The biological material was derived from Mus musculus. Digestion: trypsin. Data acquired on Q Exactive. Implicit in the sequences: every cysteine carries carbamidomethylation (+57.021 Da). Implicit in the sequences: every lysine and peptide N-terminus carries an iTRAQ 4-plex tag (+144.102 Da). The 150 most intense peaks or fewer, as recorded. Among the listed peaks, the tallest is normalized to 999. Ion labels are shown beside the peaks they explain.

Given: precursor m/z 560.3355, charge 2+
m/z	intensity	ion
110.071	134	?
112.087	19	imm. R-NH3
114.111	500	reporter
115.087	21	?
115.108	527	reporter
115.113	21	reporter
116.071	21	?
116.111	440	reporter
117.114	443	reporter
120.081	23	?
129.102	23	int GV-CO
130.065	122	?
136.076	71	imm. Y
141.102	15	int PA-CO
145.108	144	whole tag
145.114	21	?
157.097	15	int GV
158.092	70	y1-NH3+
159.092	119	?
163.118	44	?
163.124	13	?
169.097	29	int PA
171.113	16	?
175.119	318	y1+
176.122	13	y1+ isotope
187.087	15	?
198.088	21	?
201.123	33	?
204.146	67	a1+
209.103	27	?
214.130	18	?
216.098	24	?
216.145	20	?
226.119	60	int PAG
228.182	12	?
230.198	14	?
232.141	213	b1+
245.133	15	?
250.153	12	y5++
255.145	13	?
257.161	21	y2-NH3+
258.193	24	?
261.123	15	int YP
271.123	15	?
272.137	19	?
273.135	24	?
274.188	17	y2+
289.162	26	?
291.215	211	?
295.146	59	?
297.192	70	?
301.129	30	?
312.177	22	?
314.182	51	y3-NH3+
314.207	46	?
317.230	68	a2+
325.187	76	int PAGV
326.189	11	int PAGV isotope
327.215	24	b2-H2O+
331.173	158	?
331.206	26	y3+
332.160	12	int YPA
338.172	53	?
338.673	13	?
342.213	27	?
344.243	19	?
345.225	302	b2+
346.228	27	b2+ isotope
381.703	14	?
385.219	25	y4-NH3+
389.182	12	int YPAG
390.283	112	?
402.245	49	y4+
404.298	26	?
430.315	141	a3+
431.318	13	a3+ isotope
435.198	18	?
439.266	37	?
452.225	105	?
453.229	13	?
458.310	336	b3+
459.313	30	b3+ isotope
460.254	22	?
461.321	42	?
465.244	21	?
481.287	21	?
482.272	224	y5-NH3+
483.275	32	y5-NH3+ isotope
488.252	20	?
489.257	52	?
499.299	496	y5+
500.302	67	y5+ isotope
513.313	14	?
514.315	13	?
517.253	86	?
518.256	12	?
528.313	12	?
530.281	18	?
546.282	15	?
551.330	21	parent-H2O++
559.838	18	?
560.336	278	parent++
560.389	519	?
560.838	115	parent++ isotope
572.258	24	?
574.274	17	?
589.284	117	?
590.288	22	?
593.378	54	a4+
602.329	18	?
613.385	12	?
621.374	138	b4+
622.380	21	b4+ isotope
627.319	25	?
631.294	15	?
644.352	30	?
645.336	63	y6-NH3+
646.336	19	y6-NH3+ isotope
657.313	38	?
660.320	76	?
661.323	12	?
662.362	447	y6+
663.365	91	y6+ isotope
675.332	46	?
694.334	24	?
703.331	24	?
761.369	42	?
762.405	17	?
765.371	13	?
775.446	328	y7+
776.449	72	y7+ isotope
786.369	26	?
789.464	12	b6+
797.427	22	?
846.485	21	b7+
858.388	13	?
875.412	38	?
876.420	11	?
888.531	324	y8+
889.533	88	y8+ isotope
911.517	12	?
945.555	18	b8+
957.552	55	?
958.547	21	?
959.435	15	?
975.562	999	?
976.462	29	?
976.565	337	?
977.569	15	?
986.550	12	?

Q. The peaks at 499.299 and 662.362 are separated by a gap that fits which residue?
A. Difference 163.063, in line with tyrosine (Y) (residue mass 163.063).

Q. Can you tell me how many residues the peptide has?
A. Its length is 9 residues.

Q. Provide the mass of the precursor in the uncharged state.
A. 1118.656 Da, from (m/z − 1.00728) × 2.

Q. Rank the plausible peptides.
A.
1. SLLYPAGVR | 99%

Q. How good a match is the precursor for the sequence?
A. The computed m/z is 560.3358; the error is therefore -0.5 ppm.

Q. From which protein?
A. KUNITZ5 (Spint5, Q32ZM2), residues 25 to 33.

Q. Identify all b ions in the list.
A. b1, b2, b3, b4, b6, b7 and b8.

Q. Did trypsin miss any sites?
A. No missed sites.